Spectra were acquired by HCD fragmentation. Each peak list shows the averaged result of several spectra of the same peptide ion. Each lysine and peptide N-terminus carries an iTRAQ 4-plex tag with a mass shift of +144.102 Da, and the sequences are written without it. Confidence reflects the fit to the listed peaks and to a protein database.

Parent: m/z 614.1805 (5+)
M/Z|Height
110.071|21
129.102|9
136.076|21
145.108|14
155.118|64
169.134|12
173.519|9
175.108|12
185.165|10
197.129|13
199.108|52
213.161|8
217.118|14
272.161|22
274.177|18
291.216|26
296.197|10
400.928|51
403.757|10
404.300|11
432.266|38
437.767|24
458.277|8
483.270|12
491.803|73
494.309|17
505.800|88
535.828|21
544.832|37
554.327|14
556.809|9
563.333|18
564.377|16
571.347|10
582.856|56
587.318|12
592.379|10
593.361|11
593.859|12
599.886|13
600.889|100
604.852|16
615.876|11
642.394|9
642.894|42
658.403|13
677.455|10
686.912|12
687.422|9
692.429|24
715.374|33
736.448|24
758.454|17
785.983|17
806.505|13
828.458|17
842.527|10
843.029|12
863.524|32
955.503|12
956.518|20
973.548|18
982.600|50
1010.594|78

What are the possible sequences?
* ISKEQITPVVLVVGDPGRVDKIK (prob. 0.99)

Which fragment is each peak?
m/z 600.889: y8++
m/z 400.928: y8+++
m/z 982.600: b16++
m/z 642.894: b9++
m/z 544.832: b7++
m/z 291.216: y1
m/z 437.767: b5++
m/z 736.448: y11++
m/z 692.429: b10++
m/z 535.828: b7-H2O++
m/z 494.309: b6++
m/z 785.983: y12++
m/z 145.108: intact tag
m/z 658.403: y9++
m/z 686.912: y10++
m/z 843.029: y13++ M+1
m/z 593.859: b8++ M+1
m/z 593.361: b8++
m/z 404.300: y2
m/z 592.379: y8-NH3++
m/z 296.197: PVV internal
m/z 842.527: y13++
m/z 687.422: y10++ M+1
m/z 458.277: y10+++

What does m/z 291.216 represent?
The peak at m/z 291.216 belongs to y1, i.e. the last residue (K), charge 1+.

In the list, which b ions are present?
b5, b6, b7, b8, b9, b10 and b16.